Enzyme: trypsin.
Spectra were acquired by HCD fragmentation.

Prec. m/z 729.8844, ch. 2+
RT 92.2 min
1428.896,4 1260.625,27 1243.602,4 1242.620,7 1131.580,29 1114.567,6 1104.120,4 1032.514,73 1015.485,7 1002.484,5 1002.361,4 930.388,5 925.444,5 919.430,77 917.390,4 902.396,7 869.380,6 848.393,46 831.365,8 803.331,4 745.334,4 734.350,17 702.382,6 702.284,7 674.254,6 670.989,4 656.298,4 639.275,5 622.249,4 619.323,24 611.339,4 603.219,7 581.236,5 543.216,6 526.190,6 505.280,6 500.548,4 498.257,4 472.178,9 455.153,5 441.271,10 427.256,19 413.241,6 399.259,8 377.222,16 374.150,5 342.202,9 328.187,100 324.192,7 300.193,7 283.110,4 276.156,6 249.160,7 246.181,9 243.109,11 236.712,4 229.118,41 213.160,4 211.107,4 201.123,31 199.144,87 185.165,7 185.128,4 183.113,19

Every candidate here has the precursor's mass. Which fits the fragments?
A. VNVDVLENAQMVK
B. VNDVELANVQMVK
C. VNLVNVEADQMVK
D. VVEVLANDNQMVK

Pick D, VVEVLANDNQMVK.

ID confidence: near certain
Peak identities:
  185.128 internal LA
  185.165 internal VL-CO
  199.144 b2
  201.123 internal VE-CO
  211.107 internal VE-H2O
  213.160 internal VL
  229.118 internal VE
  243.109 internal NQ
  246.181 y2
  300.193 a3
  324.192 internal EVL-H2O
  328.187 b3
  342.202 internal EVL
  374.150 internal NQM
  377.222 y3
  399.259 a4
  413.241 internal EVLA
  427.256 b4
  441.271 internal VEVL
  472.178 internal NDNQ
  505.280 y4
  619.323 y5
  734.350 y6
  831.365 y7-NH3
  848.393 y7
  902.396 y8-NH3
  919.430 y8
  1015.485 y9-NH3
  1032.514 y9
  1131.580 y10
  1242.620 y11-H2O
  1243.602 y11-NH3
  1260.625 y11